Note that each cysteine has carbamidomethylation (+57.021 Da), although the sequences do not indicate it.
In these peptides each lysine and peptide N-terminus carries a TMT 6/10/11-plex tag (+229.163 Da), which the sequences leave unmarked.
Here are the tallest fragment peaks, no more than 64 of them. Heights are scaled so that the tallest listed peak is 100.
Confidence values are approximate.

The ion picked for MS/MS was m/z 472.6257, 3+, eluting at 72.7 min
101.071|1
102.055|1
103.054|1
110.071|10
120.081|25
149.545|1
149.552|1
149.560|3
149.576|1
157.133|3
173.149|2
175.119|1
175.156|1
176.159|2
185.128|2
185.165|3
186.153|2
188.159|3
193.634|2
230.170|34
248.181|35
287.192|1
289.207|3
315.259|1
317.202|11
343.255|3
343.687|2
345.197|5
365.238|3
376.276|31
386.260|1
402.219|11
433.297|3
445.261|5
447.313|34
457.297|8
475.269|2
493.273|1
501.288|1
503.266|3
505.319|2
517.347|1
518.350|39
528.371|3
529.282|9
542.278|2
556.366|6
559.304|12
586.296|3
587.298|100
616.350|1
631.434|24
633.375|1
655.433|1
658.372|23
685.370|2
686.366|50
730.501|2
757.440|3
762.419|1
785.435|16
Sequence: DGANVVIAAK
Est. probability: 99%
Formula: C57[13C]8H112N14[15N]2O18 | Precursor error: +0.2 ppm | Intensity explained: 72% | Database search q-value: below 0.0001 | Precursor neutral mass: 1414.855 Da | Order taken from the database: A3-N4
What each peak is: 157.133 is internal-IA-CO; 185.128 is internal-IA; 230.170 is tag ion; 317.202 is a1; 345.197 is b1; 376.276 is y1; 402.219 is b2; 445.261 is a3; 447.313 is y2; 518.350 is y3; 559.304 is a4; 587.298 is b4; 631.434 is y4; 658.372 is a5; 686.366 is b5; 730.501 is y5; 757.440 is a6; 785.435 is b6

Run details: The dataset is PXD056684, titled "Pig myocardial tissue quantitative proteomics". The sample analysed here came from Sus scrofa domesticus. Sample details: strain: Large White; material: myocardial tissue. The proteins were cleaved with trypsin. Fragmentation was carried out by HCD, with Orbitrap Fusion as the instrument.